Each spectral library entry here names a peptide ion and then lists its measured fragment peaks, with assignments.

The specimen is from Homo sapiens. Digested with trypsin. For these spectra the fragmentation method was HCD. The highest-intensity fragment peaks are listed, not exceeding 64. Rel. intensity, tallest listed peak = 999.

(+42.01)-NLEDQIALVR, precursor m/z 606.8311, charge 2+
115.050 -> 20, 120.081 -> 48, 129.066 -> 33 [a1],
129.102 -> 36, 157.061 -> 123 [b1], 158.092 -> 25 [y1-NH3],
175.119 -> 313 [y1], 183.112 -> 22, 185.128 -> 24 [internal IA],
197.128 -> 20, 215.139 -> 129 [internal LE-CO], 225.123 -> 252 [internal LE-H2O],
227.065 -> 22, 242.149 -> 167 [a2], 243.133 -> 207 [internal LE],
244.092 -> 65 [internal DQ], 252.109 -> 34, 252.134 -> 46 [b2-H2O],
253.116 -> 35 [b2-NH3], 257.159 -> 41 [y2-NH3], 269.160 -> 70,
270.144 -> 383 [b2], 274.187 -> 198 [y2], 354.165 -> 101,
355.124 -> 66 [internal EDQ-H2O], 357.175 -> 28 [internal DQI], 358.160 -> 115 [internal LED],
365.193 -> 35, 370.243 -> 27 [y3-NH3], 373.135 -> 41 [internal EDQ],
382.159 -> 81 [b3-NH3], 387.271 -> 251 [y3], 399.186 -> 136 [b3],
428.215 -> 35 [internal DQIA], 440.262 -> 48, 441.277 -> 20 [y4-NH3],
458.308 -> 610 [y4], 468.204 -> 39, 478.279 -> 26,
486.219 -> 62 [a4], 496.203 -> 20 [b4-H2O], 497.187 -> 20 [b4-NH3],
514.213 -> 65 [b4], 520.292 -> 21 [y9-NH3 2+], 531.241 -> 21,
537.314 -> 263, 571.391 -> 296 [y5], 597.824 -> 28 [precursor-H2O 2+],
624.260 -> 21 [b5-H2O], 642.272 -> 47 [b5], 682.425 -> 110 [y6-NH3],
699.450 -> 404 [y6], 707.422 -> 42, 755.356 -> 79 [b6],
796.464 -> 23 [y7-H2O], 797.454 -> 61 [y7-NH3], 814.477 -> 999 [y7],
826.394 -> 23 [b7], 898.440 -> 50, 925.508 -> 102 [y8-H2O],
943.520 -> 565 [y8], 953.498 -> 28, 1056.608 -> 76 [y9],
1169.583 -> 25
Est. probability: 99%